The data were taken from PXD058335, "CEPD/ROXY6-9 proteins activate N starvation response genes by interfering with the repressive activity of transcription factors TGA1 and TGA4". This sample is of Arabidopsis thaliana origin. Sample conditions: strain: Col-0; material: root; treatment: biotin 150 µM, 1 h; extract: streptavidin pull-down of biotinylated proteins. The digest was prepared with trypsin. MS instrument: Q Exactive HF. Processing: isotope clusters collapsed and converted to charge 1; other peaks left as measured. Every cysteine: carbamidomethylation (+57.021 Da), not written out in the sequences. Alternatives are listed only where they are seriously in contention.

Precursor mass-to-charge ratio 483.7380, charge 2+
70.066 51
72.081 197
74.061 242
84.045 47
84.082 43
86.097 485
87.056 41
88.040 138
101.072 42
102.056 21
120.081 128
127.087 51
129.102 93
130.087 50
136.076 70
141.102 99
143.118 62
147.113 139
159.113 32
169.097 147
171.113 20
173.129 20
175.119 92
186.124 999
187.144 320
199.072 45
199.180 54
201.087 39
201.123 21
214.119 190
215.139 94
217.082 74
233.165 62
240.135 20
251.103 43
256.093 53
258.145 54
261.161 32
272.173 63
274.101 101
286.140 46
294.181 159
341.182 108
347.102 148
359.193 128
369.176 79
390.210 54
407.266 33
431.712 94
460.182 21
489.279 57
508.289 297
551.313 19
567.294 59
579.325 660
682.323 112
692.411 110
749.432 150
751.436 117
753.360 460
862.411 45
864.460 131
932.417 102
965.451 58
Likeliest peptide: NVADCIFK
Chance of being right: 99%
Molecular formula: C42H67N11O13S | Calculated monoisotopic mass: 965.4641 Da | Precursor error: -2.7 ppm | Share of listed intensity explained: 45% | Bonds covered: 6 of 7 | Neutral mass: 965.461 Da | Order not fixed by the main ion series: N1-V2
Labelled peaks:
  147.113 y(1)
  294.181 y(2)
  407.266 y(3)
  567.294 y(4)
  682.323 y(5)
  753.360 y(6)
  214.119 b(2)
  129.102 y(1)-H2O
  130.087 y(1)-NH3
  87.056 a(1)
  186.124 a(2)
  286.140 VAD internal
  347.102 ADC internal
  72.081 imm. V
  84.082 imm. K-NH3
  86.097 imm. L/I
  88.040 imm. D
  120.081 imm. F